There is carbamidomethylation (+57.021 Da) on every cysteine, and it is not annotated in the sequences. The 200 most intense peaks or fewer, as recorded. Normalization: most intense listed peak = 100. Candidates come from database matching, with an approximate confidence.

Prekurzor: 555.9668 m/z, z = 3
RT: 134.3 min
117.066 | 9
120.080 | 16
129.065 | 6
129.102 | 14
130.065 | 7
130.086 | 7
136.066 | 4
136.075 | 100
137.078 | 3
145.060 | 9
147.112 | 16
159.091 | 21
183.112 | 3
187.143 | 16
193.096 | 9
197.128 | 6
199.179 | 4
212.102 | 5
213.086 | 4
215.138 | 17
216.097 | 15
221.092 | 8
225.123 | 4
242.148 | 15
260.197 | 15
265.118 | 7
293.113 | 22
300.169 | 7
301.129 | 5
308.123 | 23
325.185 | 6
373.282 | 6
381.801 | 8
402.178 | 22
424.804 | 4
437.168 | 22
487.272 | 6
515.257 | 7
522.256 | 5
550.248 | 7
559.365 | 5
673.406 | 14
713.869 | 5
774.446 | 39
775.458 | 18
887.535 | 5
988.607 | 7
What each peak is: 117.066 (a2) | 129.102 (y1-H2O) | 130.086 (y1-NH3) | 136.075 (imm Y) | 137.078 (imm Y isotope) | 145.060 (b2) | 147.112 (y1) | 159.091 (imm W) | 187.143 (y3 2+) | 193.096 (GY-CO internal) | 197.128 (TL-H2O internal) | 215.138 (TL internal) | 216.097 (TN internal) | 221.092 (GY internal) | 242.148 (LQ internal) | 260.197 (y2) | 265.118 (YE-CO internal) | 293.113 (YE internal) | 300.169 (WL internal) | 301.129 (NW internal) | 308.123 (b3) | 373.282 (y3) | 402.178 (TNW internal) | 437.168 (b4) | 515.257 (LTNW internal) | 522.256 (a5) | 550.248 (b5) | 559.365 (y4) | 673.406 (y5) | 774.446 (y6) | 887.535 (y7)
Likeliest peptide: SGYELQTLTNWLLK (secure)
Formula: C77H120N18O23
Theoretical neutral mass: 1664.8774 Da
Error: +0.7 ppm
Share of listed intensity explained: 82%
Bond coverage: 11 of 13
From protein: fructose-bisphosphatase (LOC100799873, I1N2R6)
Observed mass: 1664.879 Da
Order not shown by the fragments: S1-G2, Q6-T7

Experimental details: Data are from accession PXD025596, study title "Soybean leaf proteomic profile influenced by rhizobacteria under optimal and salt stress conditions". Sample source (organism): Glycine max. Recorded for this sample: material: leaf; setting: growth chamber, vermiculite; time: 28 days after planting. Protein digestion was performed with trypsin. Tandem mass spectra were obtained on Q Exactive HF.